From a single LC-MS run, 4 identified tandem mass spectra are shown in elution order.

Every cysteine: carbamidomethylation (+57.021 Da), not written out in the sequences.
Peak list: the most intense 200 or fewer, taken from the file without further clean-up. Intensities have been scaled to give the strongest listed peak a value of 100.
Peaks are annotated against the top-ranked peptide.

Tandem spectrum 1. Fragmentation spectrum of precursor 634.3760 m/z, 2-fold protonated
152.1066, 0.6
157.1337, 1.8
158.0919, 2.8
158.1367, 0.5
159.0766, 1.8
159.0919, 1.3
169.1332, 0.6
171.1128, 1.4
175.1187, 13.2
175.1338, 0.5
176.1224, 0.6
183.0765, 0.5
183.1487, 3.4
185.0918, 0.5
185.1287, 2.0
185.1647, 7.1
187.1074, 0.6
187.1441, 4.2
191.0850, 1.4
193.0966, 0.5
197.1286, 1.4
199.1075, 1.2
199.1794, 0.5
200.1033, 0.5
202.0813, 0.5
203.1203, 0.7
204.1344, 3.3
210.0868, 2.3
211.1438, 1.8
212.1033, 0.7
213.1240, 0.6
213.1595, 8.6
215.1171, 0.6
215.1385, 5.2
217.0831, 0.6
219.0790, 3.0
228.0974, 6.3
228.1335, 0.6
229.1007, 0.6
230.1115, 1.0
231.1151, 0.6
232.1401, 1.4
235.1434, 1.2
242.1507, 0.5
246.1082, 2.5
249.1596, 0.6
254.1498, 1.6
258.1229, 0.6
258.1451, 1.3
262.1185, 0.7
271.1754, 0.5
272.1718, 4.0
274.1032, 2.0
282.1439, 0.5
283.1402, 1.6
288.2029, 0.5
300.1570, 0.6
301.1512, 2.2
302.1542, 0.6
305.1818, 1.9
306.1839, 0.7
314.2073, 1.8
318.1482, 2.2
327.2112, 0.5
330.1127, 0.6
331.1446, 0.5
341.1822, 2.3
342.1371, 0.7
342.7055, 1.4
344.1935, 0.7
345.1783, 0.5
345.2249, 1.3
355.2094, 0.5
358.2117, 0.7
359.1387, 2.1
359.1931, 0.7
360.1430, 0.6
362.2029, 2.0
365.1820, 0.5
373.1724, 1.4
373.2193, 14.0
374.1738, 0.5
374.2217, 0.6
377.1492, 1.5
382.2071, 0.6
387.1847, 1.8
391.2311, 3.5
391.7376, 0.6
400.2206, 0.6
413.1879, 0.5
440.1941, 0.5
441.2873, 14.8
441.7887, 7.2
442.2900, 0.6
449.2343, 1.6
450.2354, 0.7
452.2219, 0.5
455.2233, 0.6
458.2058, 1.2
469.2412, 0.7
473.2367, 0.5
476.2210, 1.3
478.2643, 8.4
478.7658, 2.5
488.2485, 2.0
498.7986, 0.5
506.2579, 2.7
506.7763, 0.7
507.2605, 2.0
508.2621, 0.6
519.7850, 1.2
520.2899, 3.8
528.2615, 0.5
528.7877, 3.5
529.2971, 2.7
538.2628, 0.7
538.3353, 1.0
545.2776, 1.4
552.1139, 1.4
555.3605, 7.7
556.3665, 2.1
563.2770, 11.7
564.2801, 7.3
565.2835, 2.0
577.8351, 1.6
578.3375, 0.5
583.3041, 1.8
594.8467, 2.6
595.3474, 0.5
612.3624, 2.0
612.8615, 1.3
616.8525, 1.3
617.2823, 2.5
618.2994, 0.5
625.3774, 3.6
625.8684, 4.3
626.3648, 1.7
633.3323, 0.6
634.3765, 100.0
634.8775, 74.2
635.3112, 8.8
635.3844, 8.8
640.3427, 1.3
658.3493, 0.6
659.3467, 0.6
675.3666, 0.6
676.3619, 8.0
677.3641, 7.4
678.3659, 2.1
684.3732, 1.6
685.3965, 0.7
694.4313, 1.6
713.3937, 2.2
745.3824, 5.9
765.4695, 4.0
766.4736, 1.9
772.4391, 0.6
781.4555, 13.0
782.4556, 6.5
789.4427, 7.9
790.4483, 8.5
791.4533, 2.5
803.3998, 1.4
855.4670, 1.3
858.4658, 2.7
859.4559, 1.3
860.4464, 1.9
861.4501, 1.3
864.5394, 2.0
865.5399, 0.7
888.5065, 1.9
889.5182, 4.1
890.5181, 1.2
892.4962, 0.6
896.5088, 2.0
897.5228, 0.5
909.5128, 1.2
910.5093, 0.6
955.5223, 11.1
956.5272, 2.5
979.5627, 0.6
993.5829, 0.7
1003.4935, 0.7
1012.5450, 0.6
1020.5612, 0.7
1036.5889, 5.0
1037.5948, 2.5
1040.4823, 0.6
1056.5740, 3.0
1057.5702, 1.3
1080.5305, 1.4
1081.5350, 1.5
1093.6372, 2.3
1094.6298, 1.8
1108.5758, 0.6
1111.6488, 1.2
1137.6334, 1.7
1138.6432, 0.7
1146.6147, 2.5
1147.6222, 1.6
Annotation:
mz,ion
175.12,y1
232.14,y2
345.22,y3
555.36,y5
441.29,y8 2+
498.80,y9 2+
577.84,y11 2+
215.14,b2
387.18,b4
713.39,b7
1093.64,b11
158.09,y1-NH3
327.21,y3-H2O
538.34,y5-NH3
694.43,y6-NH3
765.47,y7-NH3
864.54,y8-NH3
979.56,y9-NH3
1036.59,y10-NH3
1137.63,y11-NH3
197.13,b2-H2O
254.15,b3-H2O
187.14,a2
359.19,a4
685.40,a7
625.38,p-H2O 2+
625.87,p-NH3 2+
634.38,p 2+
274.10,internal-TGD
373.17,internal-TGDV
176.12,y1 iso1
374.17,internal-TGDV iso1
441.79,y8 2+ iso1
442.29,y8 2+ iso2
556.37,y5 iso1
578.34,y11 2+ iso1
626.36,p-NH3 2+ iso1
634.88,p 2+ iso1
635.38,p 2+ iso2
766.47,y7-NH3 iso1
865.54,y8-NH3 iso1
1037.59,y10-NH3 iso1
1138.64,y11-NH3 iso1
Likeliest peptide: LTGDVARPILGR
Confidence: firm
Runners-up: none
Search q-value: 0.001; Protein's organism: Ruegeria pomeroyi
Probable co-eluting peptide: GTSMVIIGGSGTGK (2+), giving b2 159.08, y2 204.13, b3 246.11, y3 305.18, y4 362.20, b4 377.15, y5 449.23, y6 506.26, y7 563.28, y8 676.36, y9 789.44

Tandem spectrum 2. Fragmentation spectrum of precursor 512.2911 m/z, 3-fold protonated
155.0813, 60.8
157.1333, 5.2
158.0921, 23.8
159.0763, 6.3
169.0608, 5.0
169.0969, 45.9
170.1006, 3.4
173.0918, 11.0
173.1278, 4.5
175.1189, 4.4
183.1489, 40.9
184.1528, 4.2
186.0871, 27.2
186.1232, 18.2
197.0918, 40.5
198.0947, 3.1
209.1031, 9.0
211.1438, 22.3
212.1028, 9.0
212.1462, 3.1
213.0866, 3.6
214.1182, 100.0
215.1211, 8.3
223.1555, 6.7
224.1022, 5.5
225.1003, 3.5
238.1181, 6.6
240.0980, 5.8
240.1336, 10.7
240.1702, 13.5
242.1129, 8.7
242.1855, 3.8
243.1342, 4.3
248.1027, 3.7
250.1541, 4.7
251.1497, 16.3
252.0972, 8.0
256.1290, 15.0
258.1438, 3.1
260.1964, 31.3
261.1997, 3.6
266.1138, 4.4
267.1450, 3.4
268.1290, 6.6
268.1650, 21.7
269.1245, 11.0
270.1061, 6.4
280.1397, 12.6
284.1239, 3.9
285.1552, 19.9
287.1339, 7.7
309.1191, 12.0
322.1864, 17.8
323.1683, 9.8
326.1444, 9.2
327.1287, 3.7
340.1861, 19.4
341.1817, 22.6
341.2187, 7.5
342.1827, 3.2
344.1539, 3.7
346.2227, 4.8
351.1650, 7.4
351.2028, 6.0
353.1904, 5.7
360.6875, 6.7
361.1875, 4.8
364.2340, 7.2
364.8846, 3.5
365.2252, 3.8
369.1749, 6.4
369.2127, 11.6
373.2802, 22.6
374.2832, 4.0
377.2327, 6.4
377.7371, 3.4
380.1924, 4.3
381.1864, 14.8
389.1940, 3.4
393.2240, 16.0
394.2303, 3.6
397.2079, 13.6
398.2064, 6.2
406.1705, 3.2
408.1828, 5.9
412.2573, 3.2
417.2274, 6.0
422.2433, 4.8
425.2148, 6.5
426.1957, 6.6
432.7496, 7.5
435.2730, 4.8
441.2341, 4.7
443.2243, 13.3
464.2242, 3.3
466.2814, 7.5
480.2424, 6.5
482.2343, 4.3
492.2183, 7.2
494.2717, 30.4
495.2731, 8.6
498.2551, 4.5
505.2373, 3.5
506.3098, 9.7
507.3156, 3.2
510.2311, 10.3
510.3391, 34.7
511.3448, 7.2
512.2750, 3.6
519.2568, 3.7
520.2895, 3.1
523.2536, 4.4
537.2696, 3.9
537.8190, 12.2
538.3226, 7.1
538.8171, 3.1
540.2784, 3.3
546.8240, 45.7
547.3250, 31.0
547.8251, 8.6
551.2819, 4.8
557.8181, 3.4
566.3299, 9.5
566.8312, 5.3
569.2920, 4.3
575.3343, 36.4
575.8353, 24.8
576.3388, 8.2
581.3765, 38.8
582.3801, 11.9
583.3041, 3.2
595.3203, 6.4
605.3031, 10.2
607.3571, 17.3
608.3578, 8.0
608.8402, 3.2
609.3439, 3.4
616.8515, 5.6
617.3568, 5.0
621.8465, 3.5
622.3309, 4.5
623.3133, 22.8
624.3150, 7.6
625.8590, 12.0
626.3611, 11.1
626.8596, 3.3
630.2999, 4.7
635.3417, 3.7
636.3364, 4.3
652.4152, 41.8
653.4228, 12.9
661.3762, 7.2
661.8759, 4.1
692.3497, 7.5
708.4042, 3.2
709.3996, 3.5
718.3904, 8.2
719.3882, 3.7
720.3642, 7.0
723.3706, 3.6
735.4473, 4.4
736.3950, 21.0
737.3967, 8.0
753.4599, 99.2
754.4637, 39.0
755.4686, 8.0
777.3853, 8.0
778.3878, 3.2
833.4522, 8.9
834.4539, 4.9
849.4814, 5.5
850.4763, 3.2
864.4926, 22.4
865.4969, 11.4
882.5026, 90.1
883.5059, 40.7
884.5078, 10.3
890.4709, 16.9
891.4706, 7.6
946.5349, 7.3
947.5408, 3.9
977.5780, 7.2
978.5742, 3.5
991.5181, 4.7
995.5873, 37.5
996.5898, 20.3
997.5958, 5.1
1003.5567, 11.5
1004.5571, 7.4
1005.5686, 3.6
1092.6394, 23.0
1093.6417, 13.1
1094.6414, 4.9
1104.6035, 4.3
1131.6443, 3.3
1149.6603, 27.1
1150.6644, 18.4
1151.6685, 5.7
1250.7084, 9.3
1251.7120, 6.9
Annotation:
mz,ion
260.20,y2
373.28,y3
510.34,y4
581.38,y5
652.42,y6
753.46,y7
377.23,y7 2+
882.50,y8
995.59,y9
1092.64,y10
546.82,y10 2+
1149.66,y11
575.33,y11 2+
1250.71,y12
625.86,y12 2+
661.38,y13 2+
718.39,y14 2+
214.12,b2
285.16,b3
443.22,b5
540.28,b6
242.19,y2-H2O
735.45,y7-H2O
864.49,y8-H2O
432.75,y8-H2O 2+
977.58,y9-H2O
537.82,y10-H2O 2+
1131.64,y11-H2O
566.33,y11-H2O 2+
616.85,y12-H2O 2+
197.09,b2-NH3
267.15,b3-H2O
268.13,b3-NH3
369.17,b4-NH3
425.21,b5-H2O
426.20,b5-NH3
523.25,b6-NH3
636.34,b7-NH3
186.12,a2
155.08,internal-GP
158.09,internal-NA-CO
159.08,internal-TG
173.09,internal-AT
183.15,internal-PL-CO
186.09,internal-NA
209.10,internal-AH
211.14,internal-PL
223.16,internal-HL-CO
238.12,internal-TGP-H2O
243.13,internal-LE
251.15,internal-HL
256.13,internal-TGP
268.17,internal-GPL
269.12,internal-NAT-H2O
280.14,internal-AAH
287.13,internal-NAT
322.19,internal-AHL
340.19,internal-PLE
344.15,internal-NATG
364.23,internal-HLI
369.21,internal-TGPL
381.19,internal-TAAH
393.22,internal-AAHL
397.21,internal-GPLE
435.27,internal-AHLI
441.23,internal-PLET
583.30,internal-PLETAA
184.15,internal-PL-CO iso1
198.09,b2-NH3 iso1
212.15,internal-PL iso1
215.12,b2 iso1
261.20,y2 iso1
374.28,y3 iso1
377.74,y7 2+ iso1
394.23,internal-AAHL iso1
511.34,y4 iso1
538.32,y10-H2O 2+ iso1
547.33,y10 2+ iso1
547.83,y10 2+ iso2
566.83,y11-H2O 2+ iso1
575.84,y11 2+ iso1
576.34,y11 2+ iso2
582.38,y5 iso1
617.36,y12-H2O 2+ iso1
626.36,y12 2+ iso1
626.86,y12 2+ iso2
653.42,y6 iso1
661.88,y13 2+ iso1
754.46,y7 iso1
755.47,y7 iso2
865.50,y8-H2O iso1
883.51,y8 iso1
884.51,y8 iso2
978.57,y9-H2O iso1
996.59,y9 iso1
997.60,y9 iso2
1093.64,y10 iso1
1094.64,y10 iso2
1150.66,y11 iso1
1151.67,y11 iso2
1251.71,y12 iso1
Likeliest peptide: VNATGPLETAAHLIK
Confidence: firm
Runners-up: none
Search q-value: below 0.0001; Protein's organism: Ruegeria pomeroyi

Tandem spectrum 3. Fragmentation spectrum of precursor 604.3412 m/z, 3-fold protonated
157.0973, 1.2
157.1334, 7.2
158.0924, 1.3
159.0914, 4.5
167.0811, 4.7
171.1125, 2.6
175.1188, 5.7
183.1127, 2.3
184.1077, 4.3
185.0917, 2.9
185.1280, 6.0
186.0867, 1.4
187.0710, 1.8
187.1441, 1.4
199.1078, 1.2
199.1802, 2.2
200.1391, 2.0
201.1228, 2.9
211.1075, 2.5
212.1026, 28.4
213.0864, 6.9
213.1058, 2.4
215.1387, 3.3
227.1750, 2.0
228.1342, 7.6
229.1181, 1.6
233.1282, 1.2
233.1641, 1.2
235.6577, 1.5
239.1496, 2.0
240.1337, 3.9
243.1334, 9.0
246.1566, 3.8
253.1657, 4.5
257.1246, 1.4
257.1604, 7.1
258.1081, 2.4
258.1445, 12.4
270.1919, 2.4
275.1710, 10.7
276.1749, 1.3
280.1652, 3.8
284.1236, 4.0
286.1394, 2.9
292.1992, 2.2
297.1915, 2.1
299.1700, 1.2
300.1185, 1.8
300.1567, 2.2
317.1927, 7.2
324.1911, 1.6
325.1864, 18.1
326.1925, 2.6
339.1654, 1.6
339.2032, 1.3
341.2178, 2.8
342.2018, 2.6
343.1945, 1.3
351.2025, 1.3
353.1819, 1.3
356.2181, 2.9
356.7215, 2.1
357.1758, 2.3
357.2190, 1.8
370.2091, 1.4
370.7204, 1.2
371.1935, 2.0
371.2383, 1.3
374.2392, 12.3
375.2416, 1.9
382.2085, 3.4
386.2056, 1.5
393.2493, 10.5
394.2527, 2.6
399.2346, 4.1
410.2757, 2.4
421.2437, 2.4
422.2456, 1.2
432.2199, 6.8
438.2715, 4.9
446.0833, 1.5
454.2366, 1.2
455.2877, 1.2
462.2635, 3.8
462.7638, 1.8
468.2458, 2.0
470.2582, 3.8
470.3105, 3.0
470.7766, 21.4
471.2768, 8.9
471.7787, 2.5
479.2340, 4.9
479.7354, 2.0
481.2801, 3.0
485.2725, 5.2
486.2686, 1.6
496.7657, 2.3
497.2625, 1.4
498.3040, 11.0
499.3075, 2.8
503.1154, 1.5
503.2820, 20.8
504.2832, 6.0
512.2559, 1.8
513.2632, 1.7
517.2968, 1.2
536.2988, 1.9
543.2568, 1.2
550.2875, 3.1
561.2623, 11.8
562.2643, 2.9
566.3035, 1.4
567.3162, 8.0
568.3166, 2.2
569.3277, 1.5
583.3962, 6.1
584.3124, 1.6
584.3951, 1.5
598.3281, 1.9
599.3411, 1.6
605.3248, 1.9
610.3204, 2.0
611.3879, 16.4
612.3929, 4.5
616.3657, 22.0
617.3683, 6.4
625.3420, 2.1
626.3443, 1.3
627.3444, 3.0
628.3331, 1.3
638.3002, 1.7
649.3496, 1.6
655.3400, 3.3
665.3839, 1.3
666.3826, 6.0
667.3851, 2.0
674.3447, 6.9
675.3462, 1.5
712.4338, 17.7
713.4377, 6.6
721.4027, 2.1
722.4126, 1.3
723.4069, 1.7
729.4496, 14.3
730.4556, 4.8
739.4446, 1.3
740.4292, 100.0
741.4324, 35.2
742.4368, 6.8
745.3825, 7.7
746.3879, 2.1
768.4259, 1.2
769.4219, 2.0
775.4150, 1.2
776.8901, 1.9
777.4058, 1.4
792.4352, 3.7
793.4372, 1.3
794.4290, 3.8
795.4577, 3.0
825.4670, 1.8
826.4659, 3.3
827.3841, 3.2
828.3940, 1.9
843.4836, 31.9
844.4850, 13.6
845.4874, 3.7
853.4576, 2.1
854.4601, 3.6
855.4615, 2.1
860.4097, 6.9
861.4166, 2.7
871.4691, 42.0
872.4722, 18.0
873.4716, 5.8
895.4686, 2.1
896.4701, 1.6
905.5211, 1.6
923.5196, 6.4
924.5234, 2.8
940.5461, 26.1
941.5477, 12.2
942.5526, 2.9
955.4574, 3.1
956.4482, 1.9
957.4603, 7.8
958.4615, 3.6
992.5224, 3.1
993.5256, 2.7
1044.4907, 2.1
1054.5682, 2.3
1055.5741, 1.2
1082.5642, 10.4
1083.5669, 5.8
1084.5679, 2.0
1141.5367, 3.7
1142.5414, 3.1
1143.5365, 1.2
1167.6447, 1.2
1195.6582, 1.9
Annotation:
mz,ion
275.17,y2
374.24,y3
503.28,y4
616.37,y5
729.45,y6
940.55,y8
470.78,y8 2+
536.30,y9 2+
270.19,b2
399.23,b3
498.30,b4
611.39,b5
740.43,b6
370.72,b6 2+
871.47,b7
1082.56,b9
1195.66,b10
598.33,b10 2+
257.16,y2-H2O
258.14,y2-NH3
485.27,y4-H2O
599.34,y5-NH3
826.47,y7-NH3
923.52,y8-NH3
462.26,y8-NH3 2+
1054.57,y9-NH3
253.17,b2-NH3
382.21,b3-NH3
481.28,b4-NH3
297.19,b5-H2O 2+
723.41,b6-NH3
853.46,b7-H2O
371.24,a3
470.31,a4
583.40,a5
712.43,a6
184.11,internal-PN-CO
199.18,internal-LI-CO
200.14,internal-NL-CO
201.12,internal-EV-CO
211.11,internal-EV-H2O
212.10,internal-PN
215.14,internal-LE-CO
227.18,internal-LI
228.13,internal-NL
229.12,internal-EV
243.13,internal-LE
324.19,internal-EVL-H2O
325.19,internal-PNL
339.17,internal-EVQ-H2O
341.22,internal-NLI
342.20,internal-EVL
356.22,internal-LIE
357.18,internal-EVQ
438.27,internal-PNLI
455.29,internal-LIEV
470.26,internal-NLIE
567.32,internal-PNLIE
666.38,internal-PNLIEV
213.11,internal-PN iso1
276.17,y2 iso1
326.19,internal-PNL iso1
375.24,y3 iso1
462.76,y8-NH3 2+ iso1
471.28,y8 2+ iso1
471.78,y8 2+ iso2
499.31,b4 iso1
504.28,y4 iso1
568.32,internal-PNLIE iso1
584.40,a5 iso1
612.39,b5 iso1
617.37,y5 iso1
667.39,internal-PNLIEV iso1
713.44,a6 iso1
730.46,y6 iso1
741.43,b6 iso1
742.44,b6 iso2
872.47,b7 iso1
873.47,b7 iso2
924.52,y8-NH3 iso1
941.55,y8 iso1
942.55,y8 iso2
1055.57,y9-NH3 iso1
1083.57,b9 iso1
1084.57,b9 iso2
Likeliest peptide: IREVLEMPNLIEVQK
Confidence: firm
Runners-up: none
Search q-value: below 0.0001; Protein's organism: Ruegeria pomeroyi

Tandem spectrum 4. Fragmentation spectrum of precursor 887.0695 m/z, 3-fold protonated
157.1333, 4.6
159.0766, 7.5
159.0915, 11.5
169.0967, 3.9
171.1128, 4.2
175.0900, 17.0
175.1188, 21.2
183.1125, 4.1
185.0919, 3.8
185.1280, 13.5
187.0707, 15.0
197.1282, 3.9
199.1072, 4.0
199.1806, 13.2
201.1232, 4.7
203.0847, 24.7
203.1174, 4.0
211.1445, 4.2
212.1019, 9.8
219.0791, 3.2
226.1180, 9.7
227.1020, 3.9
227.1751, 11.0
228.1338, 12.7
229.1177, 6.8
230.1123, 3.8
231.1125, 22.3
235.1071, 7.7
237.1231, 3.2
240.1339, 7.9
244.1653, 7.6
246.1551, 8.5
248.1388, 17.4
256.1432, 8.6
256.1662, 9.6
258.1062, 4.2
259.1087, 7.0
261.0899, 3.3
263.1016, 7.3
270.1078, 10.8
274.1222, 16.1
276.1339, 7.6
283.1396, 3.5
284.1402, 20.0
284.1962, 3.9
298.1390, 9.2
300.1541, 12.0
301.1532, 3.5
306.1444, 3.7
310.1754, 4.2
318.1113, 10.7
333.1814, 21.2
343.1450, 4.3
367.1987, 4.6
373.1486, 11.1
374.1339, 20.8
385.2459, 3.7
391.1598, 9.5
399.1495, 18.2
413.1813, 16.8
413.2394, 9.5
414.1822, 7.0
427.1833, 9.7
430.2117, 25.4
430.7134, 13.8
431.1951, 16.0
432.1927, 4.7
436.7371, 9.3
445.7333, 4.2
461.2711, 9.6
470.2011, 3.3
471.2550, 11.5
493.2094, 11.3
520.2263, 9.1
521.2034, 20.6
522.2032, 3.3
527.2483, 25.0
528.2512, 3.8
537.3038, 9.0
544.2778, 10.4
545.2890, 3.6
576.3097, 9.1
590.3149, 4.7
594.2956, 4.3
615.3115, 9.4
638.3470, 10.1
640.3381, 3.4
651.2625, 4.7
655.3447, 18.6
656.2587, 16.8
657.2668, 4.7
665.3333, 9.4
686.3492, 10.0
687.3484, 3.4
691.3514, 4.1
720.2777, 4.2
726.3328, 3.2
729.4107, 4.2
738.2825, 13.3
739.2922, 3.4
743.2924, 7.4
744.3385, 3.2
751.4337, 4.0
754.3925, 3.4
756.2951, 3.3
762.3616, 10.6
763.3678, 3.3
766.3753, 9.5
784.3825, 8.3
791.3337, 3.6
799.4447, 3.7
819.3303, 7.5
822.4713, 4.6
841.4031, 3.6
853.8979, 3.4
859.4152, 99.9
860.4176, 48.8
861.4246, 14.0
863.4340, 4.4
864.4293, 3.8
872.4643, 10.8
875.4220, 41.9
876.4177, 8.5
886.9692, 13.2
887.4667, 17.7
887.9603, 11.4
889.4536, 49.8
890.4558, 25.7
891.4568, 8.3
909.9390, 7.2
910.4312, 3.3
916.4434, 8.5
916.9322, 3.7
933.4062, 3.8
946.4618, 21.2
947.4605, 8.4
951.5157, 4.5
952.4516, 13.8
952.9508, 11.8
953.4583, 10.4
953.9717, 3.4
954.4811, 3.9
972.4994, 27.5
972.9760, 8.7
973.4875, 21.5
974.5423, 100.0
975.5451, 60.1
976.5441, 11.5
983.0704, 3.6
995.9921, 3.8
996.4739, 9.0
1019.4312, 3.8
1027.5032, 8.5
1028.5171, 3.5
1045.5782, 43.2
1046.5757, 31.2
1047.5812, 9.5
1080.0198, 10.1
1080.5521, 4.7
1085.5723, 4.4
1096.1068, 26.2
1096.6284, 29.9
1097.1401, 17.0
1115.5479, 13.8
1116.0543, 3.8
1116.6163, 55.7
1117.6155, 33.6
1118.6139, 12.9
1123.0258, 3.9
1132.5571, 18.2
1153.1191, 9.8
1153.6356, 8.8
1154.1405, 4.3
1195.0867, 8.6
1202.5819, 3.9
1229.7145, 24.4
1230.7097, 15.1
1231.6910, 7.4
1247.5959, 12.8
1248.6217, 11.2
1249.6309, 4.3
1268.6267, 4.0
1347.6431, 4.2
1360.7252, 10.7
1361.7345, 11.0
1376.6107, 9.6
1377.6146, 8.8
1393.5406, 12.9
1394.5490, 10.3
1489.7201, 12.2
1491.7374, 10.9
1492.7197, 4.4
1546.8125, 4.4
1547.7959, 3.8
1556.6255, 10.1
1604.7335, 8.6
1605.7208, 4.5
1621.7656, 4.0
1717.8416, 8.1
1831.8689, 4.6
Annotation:
mz,ion
461.27,y4
590.31,y5
762.36,y7
859.42,y8
430.21,y8 2+
972.50,y9
1491.74,y14
952.45,y17 2+
276.13,b2
391.16,b3
756.30,b6
187.07,y2-H2O
841.40,y8-H2O
259.11,b2-NH3
373.15,b3-H2O
374.13,b3-NH3
521.20,b4-NH3
651.26,b5-H2O
1393.54,b12-H2O
1556.63,b13-H2O
248.14,a2
258.11,internal-EGA
270.11,internal-PGD
399.15,internal-PGDE
413.18,internal-PWE
470.20,internal-PWEG
527.25,internal-PGDEK
655.34,internal-PGDEKK
159.09,W immonium
414.18,internal-PWE iso1
430.71,y8 2+ iso1
522.20,b4-NH3 iso1
528.25,internal-PGDEK iso1
763.37,y7 iso1
860.42,y8 iso1
861.42,y8 iso2
952.95,y17 2+ iso1
953.46,y17 2+ iso2
1394.55,b12-H2O iso1
Likeliest peptide: QFDFMSPWEGADYILPGDEKKEG
Confidence: good
Runners-up: none
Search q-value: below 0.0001; Protein's organism: Ruegeria pomeroyi
Probable co-eluting peptide: MAASAADVINLDLEDSVAPSDKDSAR (3+), giving y1 175.12, b2 203.08, y2 246.16, b3 274.12, b5 432.19, y5 576.31, y8 875.42, y9 946.46, y11 1132.56, y14 1489.72, y15 1604.73, y17 1831.87

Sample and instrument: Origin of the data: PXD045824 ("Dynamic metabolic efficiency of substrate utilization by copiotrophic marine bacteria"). Species listed for the study: Alteromonas macleodii and Ruegeria pomeroyi DSS-3. Sample conditions: strain: DSS-3; material: cells; medium: acetate. The protease here was trypsin. Tandem mass spectra were obtained on Orbitrap Fusion.